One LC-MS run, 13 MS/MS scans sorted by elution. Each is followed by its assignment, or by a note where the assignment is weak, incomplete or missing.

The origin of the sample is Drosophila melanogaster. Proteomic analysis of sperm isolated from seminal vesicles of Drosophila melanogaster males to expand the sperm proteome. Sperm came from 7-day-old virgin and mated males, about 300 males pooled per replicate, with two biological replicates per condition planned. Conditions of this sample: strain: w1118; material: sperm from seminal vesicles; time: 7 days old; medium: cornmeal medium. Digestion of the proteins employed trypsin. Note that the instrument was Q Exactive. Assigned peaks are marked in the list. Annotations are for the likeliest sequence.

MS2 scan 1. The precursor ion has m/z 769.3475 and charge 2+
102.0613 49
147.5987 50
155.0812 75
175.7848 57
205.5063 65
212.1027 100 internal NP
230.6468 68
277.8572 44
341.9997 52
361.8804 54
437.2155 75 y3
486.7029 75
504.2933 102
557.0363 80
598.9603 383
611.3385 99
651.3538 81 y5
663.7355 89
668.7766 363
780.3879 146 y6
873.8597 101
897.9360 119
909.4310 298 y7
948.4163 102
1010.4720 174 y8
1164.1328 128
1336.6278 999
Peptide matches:
* SNPNDTEETIVM(+31.99)R, probable

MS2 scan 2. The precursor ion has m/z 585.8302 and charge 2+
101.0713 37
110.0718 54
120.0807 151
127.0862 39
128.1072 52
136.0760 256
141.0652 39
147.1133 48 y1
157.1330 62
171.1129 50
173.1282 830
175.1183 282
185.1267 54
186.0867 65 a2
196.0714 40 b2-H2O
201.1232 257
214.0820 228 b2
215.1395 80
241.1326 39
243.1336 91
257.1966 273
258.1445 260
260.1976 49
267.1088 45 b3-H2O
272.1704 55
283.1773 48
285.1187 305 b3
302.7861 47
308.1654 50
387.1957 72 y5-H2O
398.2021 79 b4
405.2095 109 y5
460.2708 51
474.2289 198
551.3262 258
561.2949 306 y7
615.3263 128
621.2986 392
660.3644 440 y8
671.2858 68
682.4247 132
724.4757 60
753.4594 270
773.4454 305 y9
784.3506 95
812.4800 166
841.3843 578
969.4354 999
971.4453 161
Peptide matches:
* (+42.01)-GNALLVGVGGSGK, favoured

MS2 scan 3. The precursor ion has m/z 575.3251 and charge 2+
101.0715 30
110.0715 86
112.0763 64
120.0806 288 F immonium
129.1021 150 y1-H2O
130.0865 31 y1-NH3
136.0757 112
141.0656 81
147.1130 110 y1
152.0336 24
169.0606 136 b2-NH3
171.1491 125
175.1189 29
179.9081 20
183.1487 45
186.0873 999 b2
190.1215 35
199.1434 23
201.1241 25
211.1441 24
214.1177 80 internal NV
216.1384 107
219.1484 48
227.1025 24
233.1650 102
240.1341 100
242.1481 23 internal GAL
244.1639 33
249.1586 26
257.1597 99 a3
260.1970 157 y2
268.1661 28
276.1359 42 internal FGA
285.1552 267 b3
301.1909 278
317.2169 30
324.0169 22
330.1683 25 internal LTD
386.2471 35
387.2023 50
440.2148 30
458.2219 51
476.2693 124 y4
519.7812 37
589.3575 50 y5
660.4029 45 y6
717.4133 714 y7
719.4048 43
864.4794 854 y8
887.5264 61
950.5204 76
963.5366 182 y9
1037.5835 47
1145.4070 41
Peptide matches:
* ANVFGALTDLK isolated at M+1, secure

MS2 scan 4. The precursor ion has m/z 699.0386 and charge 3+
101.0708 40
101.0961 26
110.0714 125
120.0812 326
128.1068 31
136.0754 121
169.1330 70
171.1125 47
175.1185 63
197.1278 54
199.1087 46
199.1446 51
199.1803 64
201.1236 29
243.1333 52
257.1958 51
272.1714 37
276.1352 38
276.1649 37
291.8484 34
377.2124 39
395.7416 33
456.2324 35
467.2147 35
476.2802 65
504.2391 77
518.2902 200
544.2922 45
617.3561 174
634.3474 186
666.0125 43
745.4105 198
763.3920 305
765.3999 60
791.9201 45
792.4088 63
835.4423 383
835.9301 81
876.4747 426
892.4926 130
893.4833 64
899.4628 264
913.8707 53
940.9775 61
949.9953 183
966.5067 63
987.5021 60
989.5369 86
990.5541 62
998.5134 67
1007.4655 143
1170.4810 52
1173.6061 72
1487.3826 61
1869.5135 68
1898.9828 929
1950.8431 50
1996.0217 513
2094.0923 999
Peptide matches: no peptide assigned

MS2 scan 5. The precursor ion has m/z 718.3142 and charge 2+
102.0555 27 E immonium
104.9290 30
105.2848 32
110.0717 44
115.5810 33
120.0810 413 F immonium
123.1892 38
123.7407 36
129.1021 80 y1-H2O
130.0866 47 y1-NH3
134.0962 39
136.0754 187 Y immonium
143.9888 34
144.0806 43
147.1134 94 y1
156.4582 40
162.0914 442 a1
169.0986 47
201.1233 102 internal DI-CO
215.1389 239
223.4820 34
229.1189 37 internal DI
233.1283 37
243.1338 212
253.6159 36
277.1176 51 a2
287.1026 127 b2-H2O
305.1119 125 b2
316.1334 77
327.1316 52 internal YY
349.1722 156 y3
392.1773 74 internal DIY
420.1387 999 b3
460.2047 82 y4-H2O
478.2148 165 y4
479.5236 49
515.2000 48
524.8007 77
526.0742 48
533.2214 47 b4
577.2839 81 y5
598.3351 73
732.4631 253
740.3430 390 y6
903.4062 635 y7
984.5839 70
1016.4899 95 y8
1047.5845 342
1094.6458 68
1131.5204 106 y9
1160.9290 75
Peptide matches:
* (+42.01)-FDDIYYVESDK, probable

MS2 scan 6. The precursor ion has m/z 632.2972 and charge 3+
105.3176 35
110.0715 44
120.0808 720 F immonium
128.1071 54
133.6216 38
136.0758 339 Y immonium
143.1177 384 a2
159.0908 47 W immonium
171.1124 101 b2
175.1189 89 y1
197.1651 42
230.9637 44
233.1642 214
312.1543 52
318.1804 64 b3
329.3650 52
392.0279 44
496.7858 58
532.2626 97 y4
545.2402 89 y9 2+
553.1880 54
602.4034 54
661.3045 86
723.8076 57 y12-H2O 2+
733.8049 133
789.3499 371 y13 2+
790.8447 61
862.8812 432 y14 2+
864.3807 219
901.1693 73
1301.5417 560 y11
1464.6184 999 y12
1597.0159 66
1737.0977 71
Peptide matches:
* GIFIYPDGSVYEGNWR, carrying a sodium ion in place of a proton (+21.982 Da) at an undetermined site, uncertain

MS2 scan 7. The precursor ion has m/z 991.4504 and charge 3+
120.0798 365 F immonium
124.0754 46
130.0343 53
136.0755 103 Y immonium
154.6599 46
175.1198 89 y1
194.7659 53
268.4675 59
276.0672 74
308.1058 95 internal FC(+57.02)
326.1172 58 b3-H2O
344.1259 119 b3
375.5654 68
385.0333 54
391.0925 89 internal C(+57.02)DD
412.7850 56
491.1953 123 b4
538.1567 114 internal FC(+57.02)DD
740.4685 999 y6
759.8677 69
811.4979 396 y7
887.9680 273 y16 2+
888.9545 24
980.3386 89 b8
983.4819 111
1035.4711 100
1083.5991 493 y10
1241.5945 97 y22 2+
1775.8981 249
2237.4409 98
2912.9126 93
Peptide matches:
* C(+39.99)TVFC(+57.02)DDVAM(+15.99)PSKDTYGSQAPLELLR, uncertain

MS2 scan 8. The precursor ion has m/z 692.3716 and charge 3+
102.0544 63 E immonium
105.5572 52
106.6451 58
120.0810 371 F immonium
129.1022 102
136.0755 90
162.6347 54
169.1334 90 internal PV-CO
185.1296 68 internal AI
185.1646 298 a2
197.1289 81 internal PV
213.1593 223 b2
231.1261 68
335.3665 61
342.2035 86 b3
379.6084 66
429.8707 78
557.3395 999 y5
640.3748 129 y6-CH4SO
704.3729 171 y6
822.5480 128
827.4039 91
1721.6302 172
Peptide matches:
* VLEPVIEGFSDAIM(+15.99)PVVSR isolated at M+1, uncertain

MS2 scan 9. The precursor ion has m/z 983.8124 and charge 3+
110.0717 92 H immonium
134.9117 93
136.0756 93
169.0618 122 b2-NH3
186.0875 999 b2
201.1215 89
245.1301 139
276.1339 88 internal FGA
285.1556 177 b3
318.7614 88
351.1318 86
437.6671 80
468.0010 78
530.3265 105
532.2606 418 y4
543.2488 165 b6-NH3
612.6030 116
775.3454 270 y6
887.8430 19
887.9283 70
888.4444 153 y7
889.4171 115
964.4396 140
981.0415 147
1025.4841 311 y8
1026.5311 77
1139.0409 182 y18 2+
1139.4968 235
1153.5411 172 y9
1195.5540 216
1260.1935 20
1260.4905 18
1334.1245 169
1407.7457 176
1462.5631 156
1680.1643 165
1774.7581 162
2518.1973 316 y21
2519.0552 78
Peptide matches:
* ANVFGALTDLKQDFFEQHIQN(+0.98)GNWR, probable

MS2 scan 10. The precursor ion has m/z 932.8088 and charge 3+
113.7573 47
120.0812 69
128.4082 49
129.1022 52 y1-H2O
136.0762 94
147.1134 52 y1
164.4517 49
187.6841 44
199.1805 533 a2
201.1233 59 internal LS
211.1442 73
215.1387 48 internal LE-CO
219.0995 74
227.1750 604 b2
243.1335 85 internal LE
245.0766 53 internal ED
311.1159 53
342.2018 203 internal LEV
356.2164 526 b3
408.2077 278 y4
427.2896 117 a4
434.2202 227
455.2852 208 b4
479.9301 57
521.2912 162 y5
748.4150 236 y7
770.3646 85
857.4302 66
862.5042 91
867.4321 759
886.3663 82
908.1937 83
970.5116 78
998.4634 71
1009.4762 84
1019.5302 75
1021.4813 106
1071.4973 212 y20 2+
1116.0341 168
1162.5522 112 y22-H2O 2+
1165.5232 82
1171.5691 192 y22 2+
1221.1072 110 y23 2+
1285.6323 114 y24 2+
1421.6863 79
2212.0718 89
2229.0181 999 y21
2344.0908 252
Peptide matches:
* ILEVLSTSEGNVLEDENAINILSSSK and a sodium ion in place of a proton (+21.982 Da), position not fixed by the fragments, uncertain

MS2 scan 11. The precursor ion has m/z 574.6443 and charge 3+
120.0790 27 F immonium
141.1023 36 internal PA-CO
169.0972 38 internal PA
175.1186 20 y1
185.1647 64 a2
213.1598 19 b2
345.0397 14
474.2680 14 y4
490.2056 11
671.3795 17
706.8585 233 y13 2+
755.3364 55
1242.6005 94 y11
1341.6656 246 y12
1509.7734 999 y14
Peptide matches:
* LVPAVLNFVSGELGER with a sodium ion in place of a proton (+21.982 Da); the site is not settled, uncertain

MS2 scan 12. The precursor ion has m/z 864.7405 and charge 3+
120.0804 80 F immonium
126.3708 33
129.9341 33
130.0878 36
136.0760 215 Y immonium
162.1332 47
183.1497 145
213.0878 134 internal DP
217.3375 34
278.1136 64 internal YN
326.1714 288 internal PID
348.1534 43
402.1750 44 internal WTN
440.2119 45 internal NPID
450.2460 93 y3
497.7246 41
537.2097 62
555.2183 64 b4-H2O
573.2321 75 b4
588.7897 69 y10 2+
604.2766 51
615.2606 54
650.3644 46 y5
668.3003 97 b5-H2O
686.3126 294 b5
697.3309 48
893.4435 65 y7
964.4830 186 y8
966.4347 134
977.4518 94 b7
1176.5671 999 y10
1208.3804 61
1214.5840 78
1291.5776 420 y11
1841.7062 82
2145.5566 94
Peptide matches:
* (+42.01)-EWTNIQYNPIDPDAENSLFQR, outside chance

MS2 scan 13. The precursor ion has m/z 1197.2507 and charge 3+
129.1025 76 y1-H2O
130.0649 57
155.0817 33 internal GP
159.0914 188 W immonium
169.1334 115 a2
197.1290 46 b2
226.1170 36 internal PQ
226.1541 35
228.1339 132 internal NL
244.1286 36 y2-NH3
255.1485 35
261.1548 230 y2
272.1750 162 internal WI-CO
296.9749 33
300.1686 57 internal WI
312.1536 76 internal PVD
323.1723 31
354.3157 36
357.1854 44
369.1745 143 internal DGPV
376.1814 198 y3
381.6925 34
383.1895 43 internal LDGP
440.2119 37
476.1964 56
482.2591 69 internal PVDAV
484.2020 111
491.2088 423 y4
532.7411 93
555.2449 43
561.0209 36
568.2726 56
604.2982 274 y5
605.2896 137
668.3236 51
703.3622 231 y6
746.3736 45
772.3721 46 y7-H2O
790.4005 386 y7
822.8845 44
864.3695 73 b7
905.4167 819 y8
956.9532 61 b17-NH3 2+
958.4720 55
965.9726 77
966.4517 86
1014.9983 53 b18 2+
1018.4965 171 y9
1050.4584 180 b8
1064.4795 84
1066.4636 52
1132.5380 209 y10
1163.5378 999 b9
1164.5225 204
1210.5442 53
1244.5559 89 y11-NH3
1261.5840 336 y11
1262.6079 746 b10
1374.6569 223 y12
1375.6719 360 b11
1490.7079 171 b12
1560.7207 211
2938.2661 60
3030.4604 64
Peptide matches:
* VPQHQNC(+57.02)WIVLDGPVDAVWIENLN(+0.98)SVLDDNK isolated at M+1, probable